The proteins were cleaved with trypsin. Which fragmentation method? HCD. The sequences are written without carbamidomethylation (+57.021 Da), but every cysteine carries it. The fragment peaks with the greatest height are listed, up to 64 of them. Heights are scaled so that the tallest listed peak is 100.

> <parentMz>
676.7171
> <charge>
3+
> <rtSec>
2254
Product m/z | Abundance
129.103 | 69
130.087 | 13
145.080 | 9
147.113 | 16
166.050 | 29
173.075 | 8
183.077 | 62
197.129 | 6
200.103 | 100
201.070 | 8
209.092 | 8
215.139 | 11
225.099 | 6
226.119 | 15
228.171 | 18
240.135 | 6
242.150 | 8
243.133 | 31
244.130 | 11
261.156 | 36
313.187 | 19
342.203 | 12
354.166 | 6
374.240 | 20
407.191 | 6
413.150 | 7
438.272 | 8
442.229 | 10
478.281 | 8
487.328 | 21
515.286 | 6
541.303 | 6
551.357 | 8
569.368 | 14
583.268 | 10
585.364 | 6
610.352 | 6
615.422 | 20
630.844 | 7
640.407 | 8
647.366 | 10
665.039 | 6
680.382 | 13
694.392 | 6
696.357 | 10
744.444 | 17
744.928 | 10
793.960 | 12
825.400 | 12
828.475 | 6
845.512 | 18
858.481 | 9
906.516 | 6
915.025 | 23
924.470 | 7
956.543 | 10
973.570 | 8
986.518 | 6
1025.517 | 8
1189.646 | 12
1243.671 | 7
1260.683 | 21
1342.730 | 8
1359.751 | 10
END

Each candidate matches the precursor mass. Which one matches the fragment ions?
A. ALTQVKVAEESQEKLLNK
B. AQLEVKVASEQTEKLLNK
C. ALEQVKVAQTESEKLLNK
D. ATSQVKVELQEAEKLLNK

It is B, AQLEVKVASEQTEKLLNK.

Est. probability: 99%
Peak assignments: y1 at 147.113; y2 at 261.156; y3 at 374.240; y4 at 487.328; y5 at 615.422; y7 at 845.512; y8 at 973.570; y10 at 1189.646; y11 at 1260.683; y11++ at 630.844; y12 at 1359.751; y12++ at 680.382; y14++ at 793.960; y15++ at 858.481; y16++ at 915.025; y16+++ at 610.352; b2 at 200.103; b3 at 313.187; b4 at 442.229; b5 at 541.303; y1-H2O at 129.103; y1-NH3 at 130.087; y2-NH3 at 244.130; y8-NH3 at 956.543; y8-H2O++ at 478.281; y12-NH3 at 1342.730; y16-NH3++ at 906.516; b2-NH3 at 183.077; int(LE-CO) at 215.139; int(VK) at 228.171; int(QL) at 242.150; int(LE) at 243.133; int(LEV) at 342.203